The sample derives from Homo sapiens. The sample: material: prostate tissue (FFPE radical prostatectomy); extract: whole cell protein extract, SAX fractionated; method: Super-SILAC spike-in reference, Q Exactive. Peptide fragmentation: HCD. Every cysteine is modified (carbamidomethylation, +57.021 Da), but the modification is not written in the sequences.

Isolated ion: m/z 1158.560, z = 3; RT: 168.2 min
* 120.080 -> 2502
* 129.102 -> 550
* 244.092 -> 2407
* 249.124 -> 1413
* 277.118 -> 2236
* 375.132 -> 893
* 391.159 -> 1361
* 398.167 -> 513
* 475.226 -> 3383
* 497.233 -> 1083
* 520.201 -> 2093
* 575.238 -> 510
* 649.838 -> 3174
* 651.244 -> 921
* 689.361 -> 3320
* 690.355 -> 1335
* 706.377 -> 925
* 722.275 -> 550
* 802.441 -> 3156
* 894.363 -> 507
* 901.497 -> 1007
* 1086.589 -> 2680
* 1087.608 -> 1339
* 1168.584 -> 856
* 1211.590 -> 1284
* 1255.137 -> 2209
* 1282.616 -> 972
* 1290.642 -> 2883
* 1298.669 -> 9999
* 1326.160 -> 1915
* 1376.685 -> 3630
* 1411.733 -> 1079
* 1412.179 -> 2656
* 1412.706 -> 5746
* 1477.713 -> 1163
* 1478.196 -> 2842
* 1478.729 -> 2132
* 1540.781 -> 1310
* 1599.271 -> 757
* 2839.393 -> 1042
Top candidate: FENEMATAASSSSLEKSYELPDGQVITIGNER (prob. 0.99)
Matched peaks: 475.226 = y4 | 689.361 = y6 | 802.441 = y7 | 901.497 = y8 | 1086.589 = y10 | 1298.669 = y12 | 649.838 = y12++ | 1411.733 = y13 | 706.377 = y13++ | 1540.781 = y14 | 1211.590 = y22++ | 1255.137 = y23++ | 1290.642 = y24++ | 1326.160 = y25++ | 1376.685 = y26++ | 1412.179 = y27++ | 1477.713 = y28++ | 1599.271 = y30++ | 277.118 = b2 | 391.159 = b3 | 520.201 = b4 | 651.244 = b5 | 722.275 = b6 | 894.363 = b8 | 249.124 = a2 | 244.092 = int. EN | 375.132 = int. NEM | 398.167 = int. PDGQ | 497.233 = int. PDGQV | 120.080 = immonium F